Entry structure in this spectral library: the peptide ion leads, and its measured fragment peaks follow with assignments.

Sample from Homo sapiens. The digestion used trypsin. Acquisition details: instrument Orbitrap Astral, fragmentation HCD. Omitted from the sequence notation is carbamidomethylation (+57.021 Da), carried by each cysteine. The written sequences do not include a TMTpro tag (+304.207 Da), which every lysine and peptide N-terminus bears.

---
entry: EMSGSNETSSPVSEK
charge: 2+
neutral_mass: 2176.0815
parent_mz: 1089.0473
peaks:
  - [1941.8860, 23]
  - [1743.8286, 24, "y14"]
  - [1510.6946, 15, "b12"]
  - [1493.7069, 28]
  - [1364.6851, 24, "y10-NH3"]
  - [1314.5972, 30, "b10"]
  - [1305.6377, 20]
  - [1286.5792, 33, "a10"]
  - [1279.5652, 13]
  - [1276.5260, 24]
  - [1223.6079, 28]
  - [1138.6271, 22, "y8"]
  - [1122.5060, 36, "b8-H2O"]
  - [1067.4929, 100]
  - [1038.4589, 29]
  - [1037.7264, 36]
  - [1037.5826, 18, "y7"]
  - [1011.4759, 12]
  - [1003.9897, 62]
  - [893.4017, 37, "b6-NH3"]
  - [863.5098, 96, "y5"]
  - [854.4257, 31]
  - [735.2657, 14]
  - [667.3901, 54, "y3"]
  - [647.3436, 17]
  - [645.3672, 69]
  - [565.3003, 23, "b2"]
  - [536.2249, 14]
  - [474.2313, 27]
  - [451.3212, 68, "y1"]
  - [450.3132, 19]
  - [434.2619, 50, "b1"]
  - [406.2642, 15, "a1"]
  - [275.1223, 20]
  - [233.1807, 48]
  - [230.1690, 27]
  - [194.0242, 10]
  - [175.1550, 16]
  - [156.1647, 35]
  - [114.0655, 9]
  - [110.0725, 22]
Conf.: 99%